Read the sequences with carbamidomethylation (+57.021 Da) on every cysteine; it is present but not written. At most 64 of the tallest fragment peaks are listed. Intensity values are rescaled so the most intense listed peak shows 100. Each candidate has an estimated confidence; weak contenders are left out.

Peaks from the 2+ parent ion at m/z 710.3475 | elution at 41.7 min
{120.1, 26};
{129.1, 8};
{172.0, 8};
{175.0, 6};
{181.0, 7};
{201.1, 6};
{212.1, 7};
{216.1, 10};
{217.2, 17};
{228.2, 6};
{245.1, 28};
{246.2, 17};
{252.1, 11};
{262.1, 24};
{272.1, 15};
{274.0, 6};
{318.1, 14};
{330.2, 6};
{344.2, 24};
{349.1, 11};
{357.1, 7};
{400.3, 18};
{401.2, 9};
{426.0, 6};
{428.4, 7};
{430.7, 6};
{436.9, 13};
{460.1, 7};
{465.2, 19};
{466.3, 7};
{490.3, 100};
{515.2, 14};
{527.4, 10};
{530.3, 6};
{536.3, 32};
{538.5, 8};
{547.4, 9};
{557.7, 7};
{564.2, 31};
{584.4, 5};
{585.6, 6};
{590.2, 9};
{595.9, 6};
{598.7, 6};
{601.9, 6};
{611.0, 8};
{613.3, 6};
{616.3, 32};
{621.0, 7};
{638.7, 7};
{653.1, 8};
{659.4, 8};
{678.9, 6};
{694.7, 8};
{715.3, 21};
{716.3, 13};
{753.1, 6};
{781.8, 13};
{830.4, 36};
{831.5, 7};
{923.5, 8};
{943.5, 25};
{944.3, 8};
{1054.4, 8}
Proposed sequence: FNSQLDVTDQPR, 99%
Matched intensity: 37%; Cleavages seen: 10 of 11; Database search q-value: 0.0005; Precursor neutral mass: 1418.680 Da; Order taken from the database: F1-N2
Interpreted peaks:
m/z 175.0: y1
m/z 245.1: b2-NH3
m/z 262.1: b2
m/z 272.1: y2
m/z 349.1: b3
m/z 400.3: y3
m/z 460.1: b4-NH3
m/z 515.2: y4
m/z 527.4: y9-H2O²⁺
m/z 536.3: y9²⁺
m/z 590.2: b5
m/z 616.3: y5
m/z 715.3: y6
m/z 716.3: y6+i
m/z 830.4: y7
m/z 831.5: y7+i
m/z 943.5: y8
m/z 1054.4: y9-NH3

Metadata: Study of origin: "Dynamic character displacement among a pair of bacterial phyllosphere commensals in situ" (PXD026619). Species listed for the study: Rhizobium sp. Leaf68 and Sphingomonas sp. Leaf257. Proteins were subjected to digestion with trypsin. Spectra were acquired by HCD fragmentation; the instrument was Orbitrap Fusion. MS2 resolution: low (0.5 m/z tolerance).